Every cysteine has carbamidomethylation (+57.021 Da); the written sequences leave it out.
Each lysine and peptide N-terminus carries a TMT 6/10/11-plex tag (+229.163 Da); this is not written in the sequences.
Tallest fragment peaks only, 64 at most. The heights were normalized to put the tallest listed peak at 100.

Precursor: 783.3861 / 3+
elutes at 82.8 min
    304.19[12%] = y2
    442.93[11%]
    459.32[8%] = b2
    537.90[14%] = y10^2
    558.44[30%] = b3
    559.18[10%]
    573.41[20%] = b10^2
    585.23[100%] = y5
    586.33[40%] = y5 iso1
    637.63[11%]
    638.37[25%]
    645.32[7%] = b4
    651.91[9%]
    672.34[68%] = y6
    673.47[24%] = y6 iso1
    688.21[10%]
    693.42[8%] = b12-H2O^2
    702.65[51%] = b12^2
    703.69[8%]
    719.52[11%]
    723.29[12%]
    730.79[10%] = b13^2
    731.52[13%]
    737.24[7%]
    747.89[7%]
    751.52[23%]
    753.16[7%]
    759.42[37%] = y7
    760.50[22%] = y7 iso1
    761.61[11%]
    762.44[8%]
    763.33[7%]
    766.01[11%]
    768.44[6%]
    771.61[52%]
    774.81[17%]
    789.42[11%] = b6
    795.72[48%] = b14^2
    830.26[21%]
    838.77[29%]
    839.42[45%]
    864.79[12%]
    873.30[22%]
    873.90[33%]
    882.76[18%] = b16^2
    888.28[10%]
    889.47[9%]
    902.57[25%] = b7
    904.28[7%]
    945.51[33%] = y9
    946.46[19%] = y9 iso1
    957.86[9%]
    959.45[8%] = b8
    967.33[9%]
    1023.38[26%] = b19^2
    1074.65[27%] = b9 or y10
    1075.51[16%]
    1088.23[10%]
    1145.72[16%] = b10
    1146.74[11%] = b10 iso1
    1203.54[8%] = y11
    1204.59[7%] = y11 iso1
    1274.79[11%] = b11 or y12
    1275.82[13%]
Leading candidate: TQVSGSLGDAEEGESSPALER (confident, 99%)
Precursor mass error: +1.0 ppm | Share of listed intensity explained: 58% | Bonds covered: 14 of 20 | From protein: Zinc finger protein DZIP1 (PAPYR_6744, A0ABQ8UIG6) | Species: Paratrimastix pyriformis | Stretches of unproven order: T1-Q2, G5-S6, D9-A10, P17-L19, E20-R21

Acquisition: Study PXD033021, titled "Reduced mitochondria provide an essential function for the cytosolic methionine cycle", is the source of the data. Source organism: Paratrimastix pyriformis. Recorded for this sample: material: cells; tmt channels: differential centrifugation subcellular fractions (LOPIT). Enzyme: trypsin. Acquisition: CID on Orbitrap Fusion. Fragment masses are of low resolution, good to about 0.5 m/z.